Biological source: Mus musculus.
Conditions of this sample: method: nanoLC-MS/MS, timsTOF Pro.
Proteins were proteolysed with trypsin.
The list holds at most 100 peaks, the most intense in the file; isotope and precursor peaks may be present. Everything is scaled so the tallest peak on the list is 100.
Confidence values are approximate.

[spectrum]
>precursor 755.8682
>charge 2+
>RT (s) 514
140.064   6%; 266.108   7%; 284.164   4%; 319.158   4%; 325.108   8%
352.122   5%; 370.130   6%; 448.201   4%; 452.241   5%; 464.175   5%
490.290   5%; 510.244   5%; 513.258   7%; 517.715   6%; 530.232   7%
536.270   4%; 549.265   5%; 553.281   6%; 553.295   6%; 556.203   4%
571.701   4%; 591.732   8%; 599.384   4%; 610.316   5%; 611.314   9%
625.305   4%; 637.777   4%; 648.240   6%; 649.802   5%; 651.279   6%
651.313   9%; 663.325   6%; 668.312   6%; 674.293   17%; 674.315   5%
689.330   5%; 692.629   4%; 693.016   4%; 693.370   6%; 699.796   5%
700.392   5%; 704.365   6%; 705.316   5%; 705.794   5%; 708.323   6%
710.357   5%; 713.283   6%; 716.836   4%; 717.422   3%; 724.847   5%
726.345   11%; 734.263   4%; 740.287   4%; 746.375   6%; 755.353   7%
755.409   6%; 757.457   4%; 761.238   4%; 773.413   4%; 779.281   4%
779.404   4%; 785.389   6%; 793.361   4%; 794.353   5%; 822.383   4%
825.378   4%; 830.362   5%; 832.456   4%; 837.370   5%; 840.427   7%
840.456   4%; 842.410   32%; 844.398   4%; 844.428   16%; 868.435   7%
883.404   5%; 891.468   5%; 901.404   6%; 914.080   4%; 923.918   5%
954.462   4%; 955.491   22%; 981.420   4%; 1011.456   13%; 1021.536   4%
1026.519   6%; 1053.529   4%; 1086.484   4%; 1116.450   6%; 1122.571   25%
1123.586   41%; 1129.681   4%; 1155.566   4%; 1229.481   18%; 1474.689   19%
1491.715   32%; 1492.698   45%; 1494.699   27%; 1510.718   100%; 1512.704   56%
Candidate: [Carbamidomethyl]-ESNPALGIDC[Carbamidomethyl]LHK (0.30)
Labelled peaks:
| m/z | ion |
|---|---|
| 284.164 | y2 +HK |
| 785.389 | y6 |
| 842.410 | y7 +G |
| 955.491 | y8 +L |
| 1026.519 | y9 +A |
| 1123.586 | y10 +P |
| 726.345 | b7 |
| 954.462 | b9 +ID |
| 825.378 | y7-NH3 |
| 553.295 | y10-H2O²⁺ |
| 610.316 | y11-H2O²⁺ |
| 370.130 | b3-H2O |
| 651.313 | b6-H2O |
| 708.323 | b7-H2O |
| 822.383 | b8-NH3 |
| 674.293 | b12-NH3²⁺ |
| 1510.718 | precursor |